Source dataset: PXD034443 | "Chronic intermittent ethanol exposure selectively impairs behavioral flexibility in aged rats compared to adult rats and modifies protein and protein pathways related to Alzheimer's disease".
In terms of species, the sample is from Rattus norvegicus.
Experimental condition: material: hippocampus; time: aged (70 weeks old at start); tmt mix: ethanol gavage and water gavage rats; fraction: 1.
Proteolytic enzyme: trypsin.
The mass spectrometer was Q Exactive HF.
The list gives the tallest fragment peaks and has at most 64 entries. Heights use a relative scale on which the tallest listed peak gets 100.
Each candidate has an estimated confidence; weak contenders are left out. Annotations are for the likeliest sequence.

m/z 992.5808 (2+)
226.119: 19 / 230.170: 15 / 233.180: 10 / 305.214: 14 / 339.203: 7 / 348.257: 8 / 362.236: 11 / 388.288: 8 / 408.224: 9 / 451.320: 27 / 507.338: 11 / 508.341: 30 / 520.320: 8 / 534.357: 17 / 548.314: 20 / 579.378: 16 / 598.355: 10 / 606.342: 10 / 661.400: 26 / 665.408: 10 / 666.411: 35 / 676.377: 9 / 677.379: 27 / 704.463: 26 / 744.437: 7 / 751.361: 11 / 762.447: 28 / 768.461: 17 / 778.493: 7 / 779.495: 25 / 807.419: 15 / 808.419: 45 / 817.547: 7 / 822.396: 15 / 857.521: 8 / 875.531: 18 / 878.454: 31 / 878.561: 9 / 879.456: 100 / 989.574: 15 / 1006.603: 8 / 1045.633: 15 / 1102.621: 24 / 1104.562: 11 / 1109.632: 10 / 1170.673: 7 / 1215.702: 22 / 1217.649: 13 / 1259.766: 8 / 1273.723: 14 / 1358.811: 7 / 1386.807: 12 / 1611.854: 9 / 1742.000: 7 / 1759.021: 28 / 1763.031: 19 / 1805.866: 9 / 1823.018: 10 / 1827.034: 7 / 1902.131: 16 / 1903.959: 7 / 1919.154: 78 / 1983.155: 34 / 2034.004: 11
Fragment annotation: y1 +K[TMTpro] (451.320), y2 +M[Oxidation] (598.355), y4 +GI (768.461), y7 +NNI (1109.632), b1 +[TMTpro]-G (362.236), b2 +W (548.314), b3 +L (661.400), b4 +T (762.447), b5 +I (875.531), b6 +N (989.574), b9 +NIG (1273.723), b10 +I (1386.807), y2-CH4SO (534.357), y4-CH4SO (704.463), y5-CH4SO (817.547), y7-CH4SO (1045.633), y9-CH4SO (1259.766), b4-H2O (744.437), b5-H2O (857.521), a2 (520.320), a10 (1358.811), tag ion (305.214)
Candidate peptides:
1. [TMTpro]-GWLTINNIGIM[Oxidation]K[TMTpro]	99%
Modifications: a TMTpro tag on the N-terminus, oxidation on M11 and a TMTpro tag on K12; Elemental formula: C78[13C]14H152N18[15N]4O23S; Calculated monoisotopic mass: 1983.1472 Da; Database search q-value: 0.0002; Protein: Dynamin-1 (Dnm1, P21575); Residues: 524-535; Protein's organism: Rattus norvegicus; Observed mass: 1983.147 Da; Order not shown by the fragments: N7-I8